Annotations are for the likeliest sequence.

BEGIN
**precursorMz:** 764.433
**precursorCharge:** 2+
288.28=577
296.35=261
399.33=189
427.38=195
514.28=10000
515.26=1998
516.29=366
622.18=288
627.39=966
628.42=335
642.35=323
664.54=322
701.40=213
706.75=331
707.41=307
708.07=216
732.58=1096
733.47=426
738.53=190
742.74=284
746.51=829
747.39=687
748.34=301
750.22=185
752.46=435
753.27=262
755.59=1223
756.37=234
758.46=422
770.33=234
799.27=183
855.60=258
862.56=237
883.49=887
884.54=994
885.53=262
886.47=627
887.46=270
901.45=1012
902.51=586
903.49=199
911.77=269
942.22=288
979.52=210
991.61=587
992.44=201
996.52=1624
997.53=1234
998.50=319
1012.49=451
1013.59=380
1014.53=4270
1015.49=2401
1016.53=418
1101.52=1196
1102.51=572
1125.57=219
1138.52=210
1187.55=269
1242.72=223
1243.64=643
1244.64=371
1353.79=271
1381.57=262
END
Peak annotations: 288.28 = y2 +LR; 627.39 = y5 +IPE; 758.46 = y6 +M; 886.47 = y7 +Q; 1014.53 = y8 +Q; 1101.52 = y9 +S; 664.54 = y11++ +LI; 708.07 = y12++ +S; 427.38 = b4; 642.35 = b6 +SQ; 770.33 = b7 +Q; 901.45 = b8 +M; 1353.79 = b12; 752.46 = b7-H2O; 883.49 = b8-H2O; 884.54 = b8-NH3; 514.28 = y4 or b5; 996.52 = b9-H2O or y8-H2O; 755.59 = precursor-H2O++; 628.42 = y5 iso1; 753.27 = b7-H2O iso1; 885.53 = b8-NH3 iso1; 887.46 = y7 iso1; 902.51 = b8 iso1; 1015.49 = y8 iso1; 1102.51 = y9 iso1
Sequence: LSLISQQMIPELR
Posterior probability: 0.99
Modified residues: none; Formula: C67H118N18O20S; Theoretical neutral mass: 1526.8490 Da; Bonds covered: 9 of 12; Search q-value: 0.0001; Order not shown by the fragments: I9-E11

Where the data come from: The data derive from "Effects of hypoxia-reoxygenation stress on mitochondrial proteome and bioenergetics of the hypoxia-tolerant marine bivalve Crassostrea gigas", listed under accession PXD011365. Sample from Magallana gigas. Recorded for this sample: material: gill mitochondria; extract: phosphoprotein-enriched mitochondrial proteins. Proteins were cut into peptides with trypsin. The fragment scans are low resolution (about ±0.5 m/z).